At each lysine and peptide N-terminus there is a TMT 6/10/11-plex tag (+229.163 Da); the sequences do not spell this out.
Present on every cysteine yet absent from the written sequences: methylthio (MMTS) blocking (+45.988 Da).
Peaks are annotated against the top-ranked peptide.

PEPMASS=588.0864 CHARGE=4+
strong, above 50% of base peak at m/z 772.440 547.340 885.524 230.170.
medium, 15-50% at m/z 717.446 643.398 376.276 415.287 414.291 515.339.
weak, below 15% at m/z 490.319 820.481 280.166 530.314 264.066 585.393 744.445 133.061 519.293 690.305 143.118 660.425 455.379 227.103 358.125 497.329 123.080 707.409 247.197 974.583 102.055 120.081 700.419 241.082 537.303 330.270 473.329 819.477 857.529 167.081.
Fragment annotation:
772.44  b5
547.34  y3
885.52  b6
230.17  intact tag
717.45  y5
643.40  b4
415.29  int(GK)
414.29  b2
515.34  b3
490.32  y2
530.31  y3-NH3
585.39  int(GLGK)
744.45  a5
133.06  y1
660.43  y4
497.33  b3-H2O
974.58  y8
102.06  immonium E
700.42  y5-NH3
857.53  a6
Best candidate: AITQELPS(+79.97)LLGSIGLGKN
Probability: 85%
Not ruled out: AITQELPSLLGS(+79.97)IGLGKN (10%)
PTMs: phosphorylation on S8
Calculated mass: 2348.3122 Da
Explained intensity: 73%
Cleavages seen: 11 of 17
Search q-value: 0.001
Protein: Sarcalumenin (Srl, Q7TQ48)
Taxon: Mus musculus
Precursor neutral mass: 2348.316 Da
Residues whose order the peaks leave open: A1-I2, P7-L10, G11-I13

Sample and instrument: The origin of the sample is Mus musculus. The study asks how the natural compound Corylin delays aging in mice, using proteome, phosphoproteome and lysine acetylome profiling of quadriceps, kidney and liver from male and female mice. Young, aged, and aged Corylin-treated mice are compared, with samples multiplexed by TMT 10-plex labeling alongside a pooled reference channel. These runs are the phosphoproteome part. Experimental condition: strain: C57BL/6J; material: quadriceps muscle; extract: TiO2 phosphopeptide enrichment (acetyl-lysine flow-through); sex: male; mixed groups: young, aged, aged + Corylin, pooled reference. Proteolysis was carried out with trypsin. The instrument used was Orbitrap Fusion Lumos.